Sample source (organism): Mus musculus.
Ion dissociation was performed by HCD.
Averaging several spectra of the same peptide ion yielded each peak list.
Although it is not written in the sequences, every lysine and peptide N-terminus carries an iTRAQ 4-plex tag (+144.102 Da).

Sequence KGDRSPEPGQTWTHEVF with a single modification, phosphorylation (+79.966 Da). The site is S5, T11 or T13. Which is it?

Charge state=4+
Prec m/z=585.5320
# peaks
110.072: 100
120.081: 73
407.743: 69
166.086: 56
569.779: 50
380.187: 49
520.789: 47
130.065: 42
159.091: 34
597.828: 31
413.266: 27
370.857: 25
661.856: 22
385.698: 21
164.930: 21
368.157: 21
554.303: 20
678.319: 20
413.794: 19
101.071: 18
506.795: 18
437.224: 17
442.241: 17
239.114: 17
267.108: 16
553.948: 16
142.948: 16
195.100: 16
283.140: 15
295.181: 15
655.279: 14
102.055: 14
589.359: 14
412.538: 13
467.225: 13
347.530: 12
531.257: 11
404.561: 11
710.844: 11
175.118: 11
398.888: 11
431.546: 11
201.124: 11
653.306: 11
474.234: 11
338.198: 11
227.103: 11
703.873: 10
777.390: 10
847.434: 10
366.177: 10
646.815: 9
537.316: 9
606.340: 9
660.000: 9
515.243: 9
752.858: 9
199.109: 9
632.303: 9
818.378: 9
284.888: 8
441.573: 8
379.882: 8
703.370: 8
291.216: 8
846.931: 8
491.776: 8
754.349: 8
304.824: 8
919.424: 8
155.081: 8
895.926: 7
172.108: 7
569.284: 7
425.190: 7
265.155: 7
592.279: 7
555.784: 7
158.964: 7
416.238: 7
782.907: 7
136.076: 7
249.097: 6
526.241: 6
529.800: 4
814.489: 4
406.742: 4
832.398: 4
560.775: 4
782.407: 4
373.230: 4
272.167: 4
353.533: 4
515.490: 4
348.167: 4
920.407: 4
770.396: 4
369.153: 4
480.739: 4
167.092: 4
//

The position is S5, as in KGDRS[+79.9663]PEPGQTWTHEVF. Agreement with b(7)+++ at 380.187, b(8)+++ at 412.538 and b(7)++ at 569.779 is found for S5 but not for T11. Ion evidence (b(7)+++ at 380.187, b(8)+++ at 412.538 and b(7)++ at 569.779) fits S5, not T13.

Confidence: 99%
Peaks accounted for: [(166.09, "y(1)+"), (265.16, "y(2)+"), (531.26, "y(4)+"), (632.30, "y(5)+"), (818.38, "y(6)+"), (919.42, "y(7)+"), (589.36, "b(3)+"), (295.18, "b(3)++"), (373.23, "b(4)++"), (304.82, "b(5)+++"), (569.78, "b(7)++"), (380.19, "b(7)+++"), (412.54, "b(8)+++"), (646.82, "b(9)++"), (431.55, "b(9)+++"), (710.84, "b(10)++"), (474.23, "b(10)+++"), (515.24, "y(8)-H2O++"), (592.28, "y(10)-H2O++"), (407.74, "b(5)-H3PO4++"), (520.79, "b(7)-H3PO4++"), (560.78, "b(7)-H2O++"), (597.83, "b(9)-H3PO4++"), (661.86, "b(10)-H3PO4++"), (752.86, "b(11)-NH3++"), (895.93, "b(13)-H2O++"), (155.08, "internal-PG"), (199.11, "internal-PE-CO"), (227.10, "internal-PE"), (239.11, "internal-TH"), (249.10, "internal-HE-H2O"), (267.11, "internal-HE"), (283.14, "internal-PGQ"), (348.17, "internal-HEV-H2O"), (366.18, "internal-HEV"), (368.16, "internal-THE"), (425.19, "internal-WTH"), (467.23, "internal-THEV"), (526.24, "internal-TWTH"), (101.07, "immonium Q"), (102.06, "immonium E"), (110.07, "immonium H"), (120.08, "immonium F"), (159.09, "immonium W"), (167.09, "y(1)+ isotope")]